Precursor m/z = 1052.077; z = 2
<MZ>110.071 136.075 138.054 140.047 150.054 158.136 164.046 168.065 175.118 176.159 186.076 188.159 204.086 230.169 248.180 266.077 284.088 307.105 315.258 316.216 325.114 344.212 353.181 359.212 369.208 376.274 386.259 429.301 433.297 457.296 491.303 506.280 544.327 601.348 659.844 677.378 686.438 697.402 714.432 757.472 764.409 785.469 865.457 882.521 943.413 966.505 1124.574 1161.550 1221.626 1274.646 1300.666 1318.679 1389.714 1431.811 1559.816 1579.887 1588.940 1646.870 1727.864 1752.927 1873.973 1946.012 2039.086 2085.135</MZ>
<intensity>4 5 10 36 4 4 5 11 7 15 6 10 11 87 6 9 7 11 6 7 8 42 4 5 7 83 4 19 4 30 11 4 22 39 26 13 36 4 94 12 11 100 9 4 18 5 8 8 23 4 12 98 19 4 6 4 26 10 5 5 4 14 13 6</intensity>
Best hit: (+229.16)-NISGLAPPASTTSWDK(+229.16) - 0.99
PTMs: a TMT 6/10/11-plex tag on the N-terminus and a TMT 6/10/11-plex tag on K16 | Intensity explained: 72% | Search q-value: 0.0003 | Neutral mass: 2102.139 Da | Order not shown by the fragments: A9-S10
What each peak is: 376.274 is y1, 491.303 is y2, 677.378 is y3, 764.409 is y4, 865.457 is y5, 966.505 is y6, 1124.574 is y8, 1221.626 is y9, 1318.679 is y10, 659.844 is y10++, 1389.714 is y11, 1559.816 is y13, 344.212 is b1, 457.296 is b2, 544.327 is b3, 601.348 is b4, 714.432 is b5, 785.469 is b6, 882.521 is b7, 1727.864 is b15, 1300.666 is y10-H2O, 697.402 is b5-NH3, 316.216 is a1, 429.301 is a2, 686.438 is a5, 757.472 is a6, 353.181 is int. PPAS, 230.169 is tag ion

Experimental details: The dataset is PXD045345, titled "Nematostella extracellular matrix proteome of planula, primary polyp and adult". The origin of the sample is Nematostella vectensis. Recorded for this sample: material: decellularized mesoglea (extracellular matrix). Digestion: trypsin. Acquisition instrument: Q Exactive.